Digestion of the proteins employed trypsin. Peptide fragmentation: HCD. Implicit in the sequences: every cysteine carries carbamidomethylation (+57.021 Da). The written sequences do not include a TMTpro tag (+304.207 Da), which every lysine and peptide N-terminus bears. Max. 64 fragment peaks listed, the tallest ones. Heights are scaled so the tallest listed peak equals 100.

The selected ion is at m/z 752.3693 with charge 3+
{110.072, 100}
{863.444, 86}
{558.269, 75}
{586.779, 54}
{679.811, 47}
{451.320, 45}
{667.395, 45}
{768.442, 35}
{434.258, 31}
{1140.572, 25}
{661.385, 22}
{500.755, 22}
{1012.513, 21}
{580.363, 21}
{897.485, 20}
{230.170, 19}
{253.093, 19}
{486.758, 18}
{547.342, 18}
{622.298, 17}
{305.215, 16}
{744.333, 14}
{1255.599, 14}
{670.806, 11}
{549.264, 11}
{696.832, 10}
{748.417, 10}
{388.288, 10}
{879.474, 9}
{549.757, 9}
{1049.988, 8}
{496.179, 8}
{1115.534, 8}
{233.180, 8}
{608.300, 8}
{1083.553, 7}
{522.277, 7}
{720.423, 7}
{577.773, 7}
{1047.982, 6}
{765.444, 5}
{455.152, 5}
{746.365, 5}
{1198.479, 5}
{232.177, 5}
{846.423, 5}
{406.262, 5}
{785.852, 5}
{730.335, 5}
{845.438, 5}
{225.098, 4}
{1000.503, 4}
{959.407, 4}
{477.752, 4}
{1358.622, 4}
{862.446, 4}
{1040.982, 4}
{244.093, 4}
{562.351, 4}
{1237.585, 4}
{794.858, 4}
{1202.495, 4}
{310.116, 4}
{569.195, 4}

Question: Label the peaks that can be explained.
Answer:
451.320: y1 +K
580.363: y2 +E
667.395: y3 +S
768.442: y4 +T
897.485: y5 +E
1012.513: y6 +D
1083.553: y7 +A
1140.572: y8 +G
1255.599: y9 +D
696.832: y10++ +H
434.258: b1 +E
547.342: b2 +L
661.385: b3 +N
748.417: b4 +S
863.444: b5 +N[+0.9840]
1000.503: b6 +H
500.755: b6++
1115.534: b7 +D
558.269: b7++
586.779: b8++ +G
622.298: b9++ +A
1358.622: b10 +D
679.811: b10++
744.333: b11++ +E
794.858: b12++ +T
562.351: y2-H2O
879.474: y5-H2O
1237.585: y9-H2O
845.438: b5-H2O
846.423: b5-NH3
549.264: b7-H2O++
549.757: b7-NH3++
577.773: b8-H2O++
670.806: b10-H2O++
785.852: b12-H2O++
406.262: a1
720.423: a4
746.365: precursor-H2O+++
225.098: int(N[+0.9840]H-CO)
244.093: int(DGA)
253.093: int(N[+0.9840]H)
310.116: int(HDG)
455.152: int(SN[+0.9840]HD)
110.072: imm. H
305.215: intact tag

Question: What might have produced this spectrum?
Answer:
- ELNSN[+0.9840]HDGADETSEK, probability 99%

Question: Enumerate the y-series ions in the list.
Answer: y1, y2, y3, y4, y5, y6, y7, y8, y9 and y10.

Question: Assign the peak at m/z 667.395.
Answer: The signal at m/z 667.395 is annotated y3: the last 3 residues (SEK), charge 1+.

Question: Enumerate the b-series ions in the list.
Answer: b1, b2, b3, b4, b5, b6, b7, b8, b9, b10, b11 and b12.